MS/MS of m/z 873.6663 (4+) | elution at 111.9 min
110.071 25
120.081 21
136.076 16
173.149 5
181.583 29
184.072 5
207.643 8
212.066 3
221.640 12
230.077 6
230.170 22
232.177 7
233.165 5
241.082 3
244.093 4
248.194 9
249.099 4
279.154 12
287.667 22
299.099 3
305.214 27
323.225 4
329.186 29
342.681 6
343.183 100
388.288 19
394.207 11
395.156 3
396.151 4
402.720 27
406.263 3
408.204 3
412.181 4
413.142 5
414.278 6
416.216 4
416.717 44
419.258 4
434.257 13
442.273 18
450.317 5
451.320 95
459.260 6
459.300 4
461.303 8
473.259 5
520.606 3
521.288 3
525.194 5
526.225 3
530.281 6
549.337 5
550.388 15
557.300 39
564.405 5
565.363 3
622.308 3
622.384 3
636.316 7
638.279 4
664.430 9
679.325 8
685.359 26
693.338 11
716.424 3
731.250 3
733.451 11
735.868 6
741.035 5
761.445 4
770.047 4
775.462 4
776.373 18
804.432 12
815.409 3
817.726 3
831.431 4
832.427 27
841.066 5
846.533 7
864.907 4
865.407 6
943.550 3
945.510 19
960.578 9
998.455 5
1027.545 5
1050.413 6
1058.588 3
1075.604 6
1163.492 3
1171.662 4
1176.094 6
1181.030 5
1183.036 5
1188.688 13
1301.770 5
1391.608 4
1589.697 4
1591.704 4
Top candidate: [TMTpro]-HDQFINS[Phospho]DNLEEEHILDNLS[Phospho]NVK[TMTpro]
Match probability: 99%
Chemical formula: C132[13C]14H231N35[15N]4O55P2; Monoisotopic mass: 3490.6304 Da; Precursor mass error: +1.6 ppm; Cleavages seen: 10 of 22; Protein match: Uncharacterized protein (PF3D7_1224700, Q8I5H0); Measured neutral mass: 3490.636 Da; Residues whose order the peaks leave open: S7-L19
Ions assigned: 451.320 (y1); 550.388 (y2); 664.430 (y3); 831.431 (y4); 416.216 (y4^2); 442.273 (b1); 221.640 (b1^2); 557.300 (b2); 279.154 (b2^2); 685.359 (b3); 343.183 (b3^2); 832.427 (b4); 416.717 (b4^2); 945.510 (b5); 473.259 (b5^2); 530.281 (b6^2); 733.451 (y4-H3PO4); 846.533 (y5-H3PO4); 960.578 (y6-H3PO4); 1075.604 (y7-H3PO4); 1188.688 (y8-H3PO4); 1301.770 (y9-H3PO4); 408.204 (b4-NH3^2); 622.308 (b8-H3PO4^2); 679.325 (b9-H3PO4^2); 735.868 (b10-H3PO4^2); 864.907 (b12-H3PO4^2); 414.278 (a1); 804.432 (a4); 230.077 (internal-DN); 244.093 (internal-DQ); 396.151 (internal-EEH); 525.194 (internal-EEEH); 110.071 (H immonium); 120.081 (F immonium); 305.214 (intact tag); 865.407 (b12-H3PO4^2 iso1)

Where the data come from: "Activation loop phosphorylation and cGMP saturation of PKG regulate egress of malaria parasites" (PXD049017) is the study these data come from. Source species: Plasmodium falciparum 3D7. The study examines how stimulation loop phosphorylation (T695) and cGMP binding regulate the Plasmodium falciparum cGMP-dependent protein kinase PKG during egress. Schizonts from a PKG-GFP control line and rapamycin-treated T695A and T695E mutant lines were synchronised with compound 2, released for 15 minutes, and profiled by TMTpro 18-plex phosphoproteomics. All conditions are mixed in each run. Sample conditions: strain: 3D7; material: schizonts; treatment: compound 2 for 2 h then washout for 15 min; extract: phosphopeptides (SMOAC TiO2 and Fe-NTA), high pH reversed-phase fraction; tmt mix: PKG-GFP control, pkg T695A and pkg T695E lines (rapamycin treated), 3 biological x 2 technical replicates; fraction: 4. enzyme=trypsin. Which instrument and fragmentation? Orbitrap Eclipse and HCD.